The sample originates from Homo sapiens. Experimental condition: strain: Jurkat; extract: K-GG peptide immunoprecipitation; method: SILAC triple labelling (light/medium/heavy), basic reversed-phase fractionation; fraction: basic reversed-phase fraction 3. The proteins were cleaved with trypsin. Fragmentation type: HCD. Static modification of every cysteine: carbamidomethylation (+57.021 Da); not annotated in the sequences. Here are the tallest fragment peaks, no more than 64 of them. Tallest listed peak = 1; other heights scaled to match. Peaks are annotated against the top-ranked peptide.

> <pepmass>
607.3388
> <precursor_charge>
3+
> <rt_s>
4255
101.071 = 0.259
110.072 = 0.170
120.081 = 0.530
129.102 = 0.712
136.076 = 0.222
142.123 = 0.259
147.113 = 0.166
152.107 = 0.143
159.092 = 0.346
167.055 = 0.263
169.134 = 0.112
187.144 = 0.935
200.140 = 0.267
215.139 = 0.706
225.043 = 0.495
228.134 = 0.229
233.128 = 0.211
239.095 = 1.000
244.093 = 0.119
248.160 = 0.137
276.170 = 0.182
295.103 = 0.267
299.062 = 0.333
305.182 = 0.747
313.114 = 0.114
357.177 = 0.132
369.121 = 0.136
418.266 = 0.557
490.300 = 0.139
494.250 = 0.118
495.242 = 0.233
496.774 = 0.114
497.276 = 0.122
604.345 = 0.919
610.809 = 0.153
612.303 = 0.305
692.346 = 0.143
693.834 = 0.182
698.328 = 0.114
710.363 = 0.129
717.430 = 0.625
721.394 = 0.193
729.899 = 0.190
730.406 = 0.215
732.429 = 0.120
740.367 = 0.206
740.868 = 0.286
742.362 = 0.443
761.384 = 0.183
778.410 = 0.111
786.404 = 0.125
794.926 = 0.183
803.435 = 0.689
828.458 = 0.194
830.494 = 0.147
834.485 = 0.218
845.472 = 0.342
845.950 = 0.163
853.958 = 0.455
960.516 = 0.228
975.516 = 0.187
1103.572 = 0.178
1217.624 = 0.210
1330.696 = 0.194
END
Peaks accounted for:
m/z 101.071: immonium Q
m/z 120.081: immonium F
m/z 129.102: y1-H2O
m/z 147.113: y1
m/z 159.092: immonium W
m/z 187.144: a2
m/z 215.139: b2
m/z 244.093: int. QD
m/z 248.160: y2
m/z 276.170: int. FK
m/z 305.182: y3
m/z 357.177: int. DQL
m/z 418.266: y4
m/z 490.300: b4
m/z 604.345: y5
m/z 717.430: y6
m/z 721.394: y12-NH3++
m/z 729.899: y12++
m/z 730.406: y12++ isotope
m/z 732.429: b6
m/z 778.410: b13-NH3++
m/z 794.926: y13-NH3++
m/z 803.435: y13++
m/z 828.458: y7-NH3
m/z 853.958: y14++
m/z 960.516: y8
m/z 975.516: b8
m/z 1103.572: b9
m/z 1217.624: y10
m/z 1330.696: y11
Proposed peptide: LTFKLEQDQLWIGTK (0.99)
Monoisotopic mass: 1818.9880 Da | Precursor mass error: +3.6 ppm | Bond coverage: 14 of 14 | Protein: Ubiquitin domain-containing protein UBFD1 (UBFD1, O14562) | Protein positions: 231-245 | Taxon: Homo sapiens | Precursor neutral mass: 1818.995 Da | Stretches of unproven order: none